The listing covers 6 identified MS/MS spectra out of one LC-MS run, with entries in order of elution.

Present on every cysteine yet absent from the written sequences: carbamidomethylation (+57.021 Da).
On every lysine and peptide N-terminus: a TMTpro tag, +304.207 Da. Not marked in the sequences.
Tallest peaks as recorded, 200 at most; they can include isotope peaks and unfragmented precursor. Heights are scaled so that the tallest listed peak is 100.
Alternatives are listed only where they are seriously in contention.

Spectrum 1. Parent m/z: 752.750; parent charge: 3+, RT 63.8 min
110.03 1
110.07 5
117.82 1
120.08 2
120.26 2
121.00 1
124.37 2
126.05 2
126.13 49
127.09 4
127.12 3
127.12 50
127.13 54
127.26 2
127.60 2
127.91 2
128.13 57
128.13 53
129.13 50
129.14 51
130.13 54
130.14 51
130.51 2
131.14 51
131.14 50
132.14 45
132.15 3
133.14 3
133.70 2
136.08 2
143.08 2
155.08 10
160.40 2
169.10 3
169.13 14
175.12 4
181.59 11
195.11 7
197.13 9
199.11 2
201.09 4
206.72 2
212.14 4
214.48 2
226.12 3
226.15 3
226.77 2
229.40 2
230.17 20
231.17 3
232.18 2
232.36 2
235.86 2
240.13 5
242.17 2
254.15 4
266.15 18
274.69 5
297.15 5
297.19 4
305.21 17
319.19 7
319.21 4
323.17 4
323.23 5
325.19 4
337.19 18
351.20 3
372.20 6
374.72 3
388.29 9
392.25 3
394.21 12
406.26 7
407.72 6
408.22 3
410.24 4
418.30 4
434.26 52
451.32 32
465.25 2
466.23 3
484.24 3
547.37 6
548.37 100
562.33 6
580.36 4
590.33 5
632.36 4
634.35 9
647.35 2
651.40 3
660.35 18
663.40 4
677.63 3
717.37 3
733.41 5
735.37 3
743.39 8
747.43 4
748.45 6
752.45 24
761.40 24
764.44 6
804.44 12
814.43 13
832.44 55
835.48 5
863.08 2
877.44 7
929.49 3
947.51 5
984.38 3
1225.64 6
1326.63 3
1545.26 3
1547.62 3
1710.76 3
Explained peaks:
* 126.13 = reporter
* 127.09 = GP-CO internal
* 127.12 = reporter
* 127.12 = reporter
* 127.13 = reporter
* 128.13 = reporter
* 128.13 = reporter
* 129.13 = reporter
* 129.14 = reporter
* 130.13 = reporter
* 130.14 = reporter
* 131.14 = reporter
* 131.14 = reporter
* 132.14 = reporter
* 132.15 = reporter
* 133.14 = reporter
* 155.08 = GP internal
* 169.10 = AP internal
* 169.13 = PV-CO internal
* 195.11 = PP internal
* 197.13 = PV internal
* 226.12 = AGP internal
* 240.13 = PAA internal
* 254.15 = GPV internal
* 266.15 = APP internal
* 274.69 = y2^2
* 297.15 = PAAG internal
* 305.21 = tag ion
* 325.19 = AGPV internal
* 337.19 = APPA internal
* 394.21 = PPAAG internal
* 406.26 = a1
* 434.26 = b1
* 451.32 = y1
* 484.24 = PVATD internal
* 548.37 = y2
* 632.36 = a3
* 660.35 = b3
* 663.40 = y3
* 733.41 = a4
* 743.39 = b4-H2O
* 761.40 = b4
* 764.44 = y4
* 804.44 = a5
* 814.43 = b5-H2O
* 832.44 = b5
* 835.48 = y5
* 929.49 = b6
* 1225.64 = b10
Rank 1: EPETAPPAAGPVATDPK (0.99)
Precursor neutral mass: 2255.228 Da; Order not fixed by the main ion series: P2-E3, P7-G10, P11-V12

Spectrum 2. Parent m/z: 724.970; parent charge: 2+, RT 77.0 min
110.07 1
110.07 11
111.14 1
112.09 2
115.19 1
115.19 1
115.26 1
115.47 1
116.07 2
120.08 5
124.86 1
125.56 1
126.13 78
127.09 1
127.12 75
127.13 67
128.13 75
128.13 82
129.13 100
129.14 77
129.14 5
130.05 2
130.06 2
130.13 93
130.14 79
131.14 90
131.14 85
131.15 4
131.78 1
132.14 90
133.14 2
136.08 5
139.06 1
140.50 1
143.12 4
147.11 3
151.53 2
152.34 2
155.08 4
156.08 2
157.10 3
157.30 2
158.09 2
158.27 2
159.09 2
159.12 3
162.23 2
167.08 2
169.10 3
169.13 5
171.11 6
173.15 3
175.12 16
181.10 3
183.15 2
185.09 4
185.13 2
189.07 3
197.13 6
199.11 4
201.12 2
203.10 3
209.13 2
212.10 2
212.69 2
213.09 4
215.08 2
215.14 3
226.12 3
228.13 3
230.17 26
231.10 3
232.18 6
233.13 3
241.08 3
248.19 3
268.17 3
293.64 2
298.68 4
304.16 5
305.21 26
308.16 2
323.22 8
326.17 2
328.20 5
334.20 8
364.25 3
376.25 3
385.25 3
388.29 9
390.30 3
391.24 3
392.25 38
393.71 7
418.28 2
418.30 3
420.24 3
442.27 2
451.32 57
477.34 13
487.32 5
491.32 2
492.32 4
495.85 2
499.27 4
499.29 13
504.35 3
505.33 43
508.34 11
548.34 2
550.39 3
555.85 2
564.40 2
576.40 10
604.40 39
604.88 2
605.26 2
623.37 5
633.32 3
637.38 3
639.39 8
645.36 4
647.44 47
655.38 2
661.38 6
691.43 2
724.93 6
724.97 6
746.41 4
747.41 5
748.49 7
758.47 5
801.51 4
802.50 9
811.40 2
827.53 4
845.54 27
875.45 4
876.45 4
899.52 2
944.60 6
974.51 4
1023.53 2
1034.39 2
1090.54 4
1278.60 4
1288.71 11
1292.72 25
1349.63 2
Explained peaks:
* 126.13 = reporter
* 127.12 = reporter
* 127.13 = reporter
* 128.13 = reporter
* 128.13 = reporter
* 129.13 = reporter
* 129.14 = reporter
* 129.14 = reporter
* 130.13 = reporter
* 130.14 = reporter
* 131.14 = reporter
* 131.14 = reporter
* 131.15 = reporter
* 132.14 = reporter
* 133.14 = reporter
* 169.13 = VP-CO internal
* 171.11 = PT-CO internal
* 181.10 = PT-H2O internal
* 197.13 = VP internal
* 199.11 = PT internal
* 305.21 = tag ion
* 364.25 = a1
* 392.25 = b1
* 451.32 = y1
* 477.34 = a2
* 487.32 = b2-H2O
* 505.33 = b2
* 550.39 = y2
* 576.40 = a3
* 604.40 = b3
* 647.44 = y3
* 724.97 = p^2
* 748.49 = y4
* 802.50 = b5
* 827.53 = y5-H2O
* 845.54 = y5
* 944.60 = y6
Rank 1: SIVPTPVK (0.99)
Precursor neutral mass: 1447.925 Da; Order not fixed by the main ion series: none

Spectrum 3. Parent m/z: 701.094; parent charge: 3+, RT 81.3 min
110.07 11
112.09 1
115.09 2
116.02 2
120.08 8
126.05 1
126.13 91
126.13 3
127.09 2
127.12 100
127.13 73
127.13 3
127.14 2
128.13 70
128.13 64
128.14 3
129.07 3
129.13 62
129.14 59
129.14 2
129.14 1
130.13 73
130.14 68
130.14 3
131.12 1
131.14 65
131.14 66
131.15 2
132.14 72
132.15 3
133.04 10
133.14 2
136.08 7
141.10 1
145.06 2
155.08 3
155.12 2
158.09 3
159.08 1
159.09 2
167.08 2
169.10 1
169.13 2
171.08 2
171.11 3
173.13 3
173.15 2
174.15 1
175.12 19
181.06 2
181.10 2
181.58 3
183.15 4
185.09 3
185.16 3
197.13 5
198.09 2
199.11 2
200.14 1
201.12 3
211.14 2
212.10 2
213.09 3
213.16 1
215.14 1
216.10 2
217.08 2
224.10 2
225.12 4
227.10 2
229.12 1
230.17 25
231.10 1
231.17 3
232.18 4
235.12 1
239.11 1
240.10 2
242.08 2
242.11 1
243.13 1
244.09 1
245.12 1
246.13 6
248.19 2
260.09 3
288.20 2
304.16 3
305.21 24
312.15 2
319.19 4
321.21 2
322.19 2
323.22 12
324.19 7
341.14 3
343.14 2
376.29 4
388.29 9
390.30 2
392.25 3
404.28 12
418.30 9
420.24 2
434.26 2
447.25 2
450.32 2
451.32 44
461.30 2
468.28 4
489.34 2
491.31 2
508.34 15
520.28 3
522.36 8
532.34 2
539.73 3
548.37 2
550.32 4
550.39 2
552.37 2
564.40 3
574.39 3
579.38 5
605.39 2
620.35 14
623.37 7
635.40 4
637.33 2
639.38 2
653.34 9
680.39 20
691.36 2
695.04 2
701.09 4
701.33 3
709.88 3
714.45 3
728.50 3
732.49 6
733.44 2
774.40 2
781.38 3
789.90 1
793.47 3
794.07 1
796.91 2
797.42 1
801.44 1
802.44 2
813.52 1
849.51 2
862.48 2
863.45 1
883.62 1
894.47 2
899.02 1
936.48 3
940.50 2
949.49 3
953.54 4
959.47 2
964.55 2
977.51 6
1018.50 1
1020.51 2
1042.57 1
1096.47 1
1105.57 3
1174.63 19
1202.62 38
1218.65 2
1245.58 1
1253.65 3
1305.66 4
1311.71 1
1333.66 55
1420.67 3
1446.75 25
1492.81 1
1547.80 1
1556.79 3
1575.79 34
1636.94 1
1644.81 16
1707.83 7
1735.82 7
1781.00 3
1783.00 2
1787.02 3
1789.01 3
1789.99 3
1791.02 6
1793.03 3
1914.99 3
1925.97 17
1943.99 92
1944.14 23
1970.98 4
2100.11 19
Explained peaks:
* 126.13 = reporter
* 126.13 = reporter
* 127.12 = reporter
* 127.13 = reporter
* 127.13 = reporter
* 127.14 = reporter
* 128.13 = reporter
* 128.13 = reporter
* 128.14 = reporter
* 129.13 = reporter
* 129.14 = reporter
* 129.14 = reporter
* 129.14 = reporter
* 130.13 = reporter
* 130.14 = reporter
* 130.14 = reporter
* 131.14 = reporter
* 131.14 = reporter
* 131.15 = reporter
* 132.14 = reporter
* 132.15 = reporter
* 133.14 = reporter
* 305.21 = tag ion
* 376.29 = a1
* 404.28 = b1
* 451.32 = y1
* 491.31 = b2
* 620.35 = b3
* 701.09 = p^3
* 733.44 = b4
* 862.48 = b5
* 883.62 = y2
* 977.51 = b6
* 1105.57 = b7
* 1218.65 = b8
Rank 1: VSEIEDQLKK (0.90)
Precursor neutral mass: 2100.260 Da; Order not fixed by the main ion series: none

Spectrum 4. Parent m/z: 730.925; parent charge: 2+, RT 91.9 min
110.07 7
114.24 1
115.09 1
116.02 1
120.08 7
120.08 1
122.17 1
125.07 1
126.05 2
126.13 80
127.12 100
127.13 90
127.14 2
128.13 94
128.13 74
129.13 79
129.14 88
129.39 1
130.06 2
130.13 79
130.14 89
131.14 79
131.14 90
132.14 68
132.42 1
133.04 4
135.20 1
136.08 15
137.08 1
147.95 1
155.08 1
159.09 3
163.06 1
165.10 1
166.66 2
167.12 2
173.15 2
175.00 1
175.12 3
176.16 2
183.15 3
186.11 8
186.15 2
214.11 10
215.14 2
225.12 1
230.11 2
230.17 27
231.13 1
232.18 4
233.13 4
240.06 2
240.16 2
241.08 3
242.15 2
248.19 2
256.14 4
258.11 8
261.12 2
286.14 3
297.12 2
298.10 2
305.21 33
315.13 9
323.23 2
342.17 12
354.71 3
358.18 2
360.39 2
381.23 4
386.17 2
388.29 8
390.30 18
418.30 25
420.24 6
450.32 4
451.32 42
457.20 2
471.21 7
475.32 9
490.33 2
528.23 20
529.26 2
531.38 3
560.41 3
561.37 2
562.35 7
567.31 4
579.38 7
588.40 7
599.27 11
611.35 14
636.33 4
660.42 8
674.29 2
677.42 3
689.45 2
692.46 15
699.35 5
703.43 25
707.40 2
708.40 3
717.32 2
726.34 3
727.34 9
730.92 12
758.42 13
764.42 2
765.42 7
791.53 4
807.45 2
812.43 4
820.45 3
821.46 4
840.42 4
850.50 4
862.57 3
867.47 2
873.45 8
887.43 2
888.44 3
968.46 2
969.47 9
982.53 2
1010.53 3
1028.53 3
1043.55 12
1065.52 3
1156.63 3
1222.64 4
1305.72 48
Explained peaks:
* 120.08 = imm(F)
* 126.13 = reporter
* 127.12 = reporter
* 127.13 = reporter
* 127.14 = reporter
* 128.13 = reporter
* 128.13 = reporter
* 129.13 = reporter
* 129.14 = reporter
* 130.13 = reporter
* 130.14 = reporter
* 131.14 = reporter
* 131.14 = reporter
* 132.14 = reporter
* 133.04 = imm(C(cam))
* 286.14 = GLD internal
* 305.21 = tag ion
* 390.30 = a1
* 418.30 = b1
* 451.32 = y1
* 475.32 = b2
* 560.41 = a3
* 588.40 = b3
* 611.35 = y2
* 703.43 = b4
* 730.92 = p^2
* 758.42 = y3
* 850.50 = b5
* 873.45 = y4
* 982.53 = a6
* 1010.53 = b6
* 1043.55 = y6
Rank 1: IGLDFCK (0.99)
Precursor neutral mass: 1459.835 Da; Order not fixed by the main ion series: none

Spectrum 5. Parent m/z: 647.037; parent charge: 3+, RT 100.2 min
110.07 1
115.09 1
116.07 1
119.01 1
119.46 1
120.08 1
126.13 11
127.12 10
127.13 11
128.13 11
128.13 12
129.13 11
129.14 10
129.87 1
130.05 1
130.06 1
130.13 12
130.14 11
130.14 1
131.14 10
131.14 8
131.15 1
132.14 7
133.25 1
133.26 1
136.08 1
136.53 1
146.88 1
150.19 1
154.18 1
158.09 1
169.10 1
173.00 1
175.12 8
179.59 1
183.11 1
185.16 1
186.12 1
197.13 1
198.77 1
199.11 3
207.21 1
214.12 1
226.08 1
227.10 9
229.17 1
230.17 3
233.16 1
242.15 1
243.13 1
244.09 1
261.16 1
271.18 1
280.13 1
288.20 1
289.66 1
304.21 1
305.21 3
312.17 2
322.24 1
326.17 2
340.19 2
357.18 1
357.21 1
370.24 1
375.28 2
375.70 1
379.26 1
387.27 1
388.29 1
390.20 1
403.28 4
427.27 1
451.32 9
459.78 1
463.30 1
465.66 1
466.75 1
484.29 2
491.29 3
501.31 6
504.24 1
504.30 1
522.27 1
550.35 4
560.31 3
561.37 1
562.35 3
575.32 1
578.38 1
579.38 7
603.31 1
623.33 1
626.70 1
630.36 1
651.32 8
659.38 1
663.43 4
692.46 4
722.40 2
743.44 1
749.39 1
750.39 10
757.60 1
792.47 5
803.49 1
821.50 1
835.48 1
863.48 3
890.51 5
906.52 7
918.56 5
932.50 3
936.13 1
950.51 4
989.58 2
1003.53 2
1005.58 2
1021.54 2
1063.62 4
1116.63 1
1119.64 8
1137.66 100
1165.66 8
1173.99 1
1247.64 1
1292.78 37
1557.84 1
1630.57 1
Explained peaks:
* 126.13 = reporter
* 127.12 = reporter
* 127.13 = reporter
* 128.13 = reporter
* 128.13 = reporter
* 129.13 = reporter
* 129.14 = reporter
* 130.13 = reporter
* 130.14 = reporter
* 130.14 = reporter
* 131.14 = reporter
* 131.14 = reporter
* 131.15 = reporter
* 132.14 = reporter
* 305.21 = tag ion
* 340.19 = PEI internal
* 451.32 = y1
* 459.78 = y5^2
* 463.30 = a1
* 491.29 = b1
* 561.37 = y2-H2O
* 562.35 = y2-NH3
* 579.38 = y2
* 623.33 = a2
* 651.32 = b2
* 692.46 = y3
* 722.40 = a3
* 750.39 = b3
* 803.49 = y4-H2O
* 821.50 = y4
* 835.48 = a4
* 863.48 = b4
* 918.56 = y5
* 932.50 = b5-H2O
* 950.51 = b5
* 1003.53 = b6-H2O
* 1021.54 = b6
* 1247.64 = b8
Rank 1: WCVLSAPEIQK (0.99)
Precursor neutral mass: 1938.089 Da; Order not fixed by the main ion series: none
Likely co-fragmented peptide: VFLENVIR, charge 2, m/z 647.40; its peaks: y1 175.12, y2 288.20, y3 387.27, y4 501.31, y5 630.36, y6 743.44, y7 890.51

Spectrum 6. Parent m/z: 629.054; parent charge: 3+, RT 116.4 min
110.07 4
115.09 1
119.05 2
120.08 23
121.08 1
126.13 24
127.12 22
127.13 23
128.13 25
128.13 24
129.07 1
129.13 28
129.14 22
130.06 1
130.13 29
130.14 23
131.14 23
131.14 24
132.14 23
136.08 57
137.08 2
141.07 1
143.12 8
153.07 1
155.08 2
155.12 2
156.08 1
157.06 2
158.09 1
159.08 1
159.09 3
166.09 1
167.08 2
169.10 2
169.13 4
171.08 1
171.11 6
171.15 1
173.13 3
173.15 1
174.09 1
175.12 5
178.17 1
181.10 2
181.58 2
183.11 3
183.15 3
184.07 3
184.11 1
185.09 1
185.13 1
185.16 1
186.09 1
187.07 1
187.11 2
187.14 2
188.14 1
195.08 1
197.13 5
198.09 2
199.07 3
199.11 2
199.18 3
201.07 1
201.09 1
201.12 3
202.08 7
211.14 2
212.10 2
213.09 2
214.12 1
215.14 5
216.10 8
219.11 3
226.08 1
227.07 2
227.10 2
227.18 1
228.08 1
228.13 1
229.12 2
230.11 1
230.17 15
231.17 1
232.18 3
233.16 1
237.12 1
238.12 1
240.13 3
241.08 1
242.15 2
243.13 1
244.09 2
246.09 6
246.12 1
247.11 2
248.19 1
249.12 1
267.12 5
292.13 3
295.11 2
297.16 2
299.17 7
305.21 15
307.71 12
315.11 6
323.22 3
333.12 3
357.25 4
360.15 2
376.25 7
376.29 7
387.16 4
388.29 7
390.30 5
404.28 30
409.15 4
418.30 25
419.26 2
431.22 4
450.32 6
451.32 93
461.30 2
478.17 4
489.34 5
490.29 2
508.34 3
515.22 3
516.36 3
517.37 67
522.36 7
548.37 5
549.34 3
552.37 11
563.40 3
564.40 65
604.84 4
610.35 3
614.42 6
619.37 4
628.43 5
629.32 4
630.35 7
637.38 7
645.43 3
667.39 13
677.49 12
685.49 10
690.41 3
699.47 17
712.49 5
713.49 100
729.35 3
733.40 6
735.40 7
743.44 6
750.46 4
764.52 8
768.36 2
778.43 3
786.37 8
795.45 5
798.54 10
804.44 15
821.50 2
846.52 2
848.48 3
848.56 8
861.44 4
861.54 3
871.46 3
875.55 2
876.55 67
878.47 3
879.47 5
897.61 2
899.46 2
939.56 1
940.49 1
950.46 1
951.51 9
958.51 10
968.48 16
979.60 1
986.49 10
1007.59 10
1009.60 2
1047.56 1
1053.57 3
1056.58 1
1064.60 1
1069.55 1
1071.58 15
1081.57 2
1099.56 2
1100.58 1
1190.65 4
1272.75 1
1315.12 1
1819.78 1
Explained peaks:
* 126.13 = reporter
* 127.12 = reporter
* 127.13 = reporter
* 128.13 = reporter
* 128.13 = reporter
* 129.13 = reporter
* 129.14 = reporter
* 130.13 = reporter
* 130.14 = reporter
* 131.14 = reporter
* 131.14 = reporter
* 132.14 = reporter
* 136.08 = imm(Y)
* 137.08 = imm(Y)+i
* 169.13 = PV-CO internal
* 173.13 = SL-CO internal
* 174.09 = NS-CO internal
* 183.11 = SL-H2O internal
* 183.15 = LP-CO internal
* 184.07 = NS-H2O internal
* 197.13 = PV internal
* 199.18 = LL-CO internal
* 201.12 = SL internal
* 202.08 = NS internal
* 211.14 = LP internal
* 227.18 = LL internal
* 246.09 = MN internal
* 267.12 = YM-CO internal
* 295.11 = YM internal
* 305.21 = tag ion
* 315.11 = MNS-H2O internal
* 333.12 = MNS internal
* 376.29 = a1
* 404.28 = b1
* 409.15 = YMN internal
* 451.32 = y1
* 517.37 = b2
* 564.40 = y2
* 614.42 = b3
* 677.49 = y3
* 685.49 = a4
* 713.49 = b4
* 764.52 = y4
* 848.56 = a5
* 861.54 = y5-NH3
* 876.55 = b5
* 979.60 = a6
* 1007.59 = b6
* 1009.60 = y6
* 1190.65 = b8-H2O
Rank 1: VLPVYMNSLLK (0.99)
Precursor neutral mass: 1884.140 Da; Order not fixed by the main ion series: none

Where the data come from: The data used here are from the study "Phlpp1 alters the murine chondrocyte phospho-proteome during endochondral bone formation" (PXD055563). Species: Mus musculus. The sample: material: chondrocytes; extract: total protein (unenriched); fraction: 04. Digestion: trypsin. Measured on Orbitrap Fusion Lumos.